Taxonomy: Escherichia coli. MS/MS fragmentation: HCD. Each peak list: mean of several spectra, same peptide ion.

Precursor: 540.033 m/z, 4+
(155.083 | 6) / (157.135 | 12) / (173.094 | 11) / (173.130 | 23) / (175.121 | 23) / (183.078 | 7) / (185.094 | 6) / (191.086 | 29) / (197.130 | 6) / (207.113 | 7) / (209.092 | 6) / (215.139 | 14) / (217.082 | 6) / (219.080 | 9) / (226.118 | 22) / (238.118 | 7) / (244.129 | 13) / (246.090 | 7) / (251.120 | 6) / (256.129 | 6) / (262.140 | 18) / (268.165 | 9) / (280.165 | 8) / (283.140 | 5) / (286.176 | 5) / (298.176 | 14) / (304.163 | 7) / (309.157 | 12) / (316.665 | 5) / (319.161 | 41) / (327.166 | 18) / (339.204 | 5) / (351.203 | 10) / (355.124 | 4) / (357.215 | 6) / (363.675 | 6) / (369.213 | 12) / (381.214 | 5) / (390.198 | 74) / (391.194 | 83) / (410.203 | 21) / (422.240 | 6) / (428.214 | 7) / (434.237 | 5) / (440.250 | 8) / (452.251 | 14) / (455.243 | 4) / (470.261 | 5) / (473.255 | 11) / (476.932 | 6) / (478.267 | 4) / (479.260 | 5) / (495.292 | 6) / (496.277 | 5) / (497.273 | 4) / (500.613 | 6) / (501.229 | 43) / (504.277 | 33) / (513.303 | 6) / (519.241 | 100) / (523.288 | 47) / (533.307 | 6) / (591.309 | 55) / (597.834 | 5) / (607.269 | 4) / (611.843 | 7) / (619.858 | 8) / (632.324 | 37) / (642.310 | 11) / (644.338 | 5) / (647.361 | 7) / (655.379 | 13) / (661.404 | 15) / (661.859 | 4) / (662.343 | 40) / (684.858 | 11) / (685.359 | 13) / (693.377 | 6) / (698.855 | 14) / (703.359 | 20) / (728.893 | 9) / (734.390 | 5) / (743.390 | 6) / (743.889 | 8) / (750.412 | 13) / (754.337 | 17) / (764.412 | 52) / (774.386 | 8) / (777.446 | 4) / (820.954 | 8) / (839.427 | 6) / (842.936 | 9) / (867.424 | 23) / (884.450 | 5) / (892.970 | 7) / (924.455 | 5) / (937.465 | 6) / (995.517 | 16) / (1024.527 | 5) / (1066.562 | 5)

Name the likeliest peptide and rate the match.
MNKVAQYYRELVASLSER [99%]

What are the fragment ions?
y3 (391.194); y5 (591.309); y6 (662.343); y4 (504.277); y1 (175.121); b11^2+ (698.855); y4-NH3^2+ (244.129); b4 (473.255); b10^2+ (642.310); y14^2+ (842.936); y12^2+ isotope (743.889); y2 (304.163); b2 (246.090); y12^2+ (743.390); y7^2+ (381.214); y6-H2O (644.338); y12-H2O^2+ (734.390); y11^2+ (661.859); b4-H2O (455.243)